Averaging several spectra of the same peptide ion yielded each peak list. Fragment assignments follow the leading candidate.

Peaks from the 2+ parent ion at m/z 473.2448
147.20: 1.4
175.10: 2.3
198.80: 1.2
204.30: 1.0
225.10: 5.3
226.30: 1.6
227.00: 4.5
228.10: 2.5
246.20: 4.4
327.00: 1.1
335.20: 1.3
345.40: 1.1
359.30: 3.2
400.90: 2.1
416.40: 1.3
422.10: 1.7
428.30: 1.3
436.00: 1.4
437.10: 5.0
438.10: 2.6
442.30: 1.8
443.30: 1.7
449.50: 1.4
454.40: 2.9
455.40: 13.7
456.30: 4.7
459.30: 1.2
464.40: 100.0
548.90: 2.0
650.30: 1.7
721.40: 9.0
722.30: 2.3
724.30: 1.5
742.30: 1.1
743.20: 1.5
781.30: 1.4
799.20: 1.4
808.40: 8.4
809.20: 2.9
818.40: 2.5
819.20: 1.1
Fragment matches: 721.40: y7+, 808.40: y8+, 225.10: b2+, 464.40: p-H2O++, 722.30: y7+ M+1
Possible sequences:
* HSATLTMGK: confident, 99%
Molecular formula: C39H68N12O13S; Matched intensity: 59%; Bond coverage: 2 of 8; Protein's organism: Schizosaccharomyces pombe

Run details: Sample source (organism): Schizosaccharomyces pombe. Precursors were fragmented using CID. Fragments were measured at unit resolution, so match them within 0.5 m/z.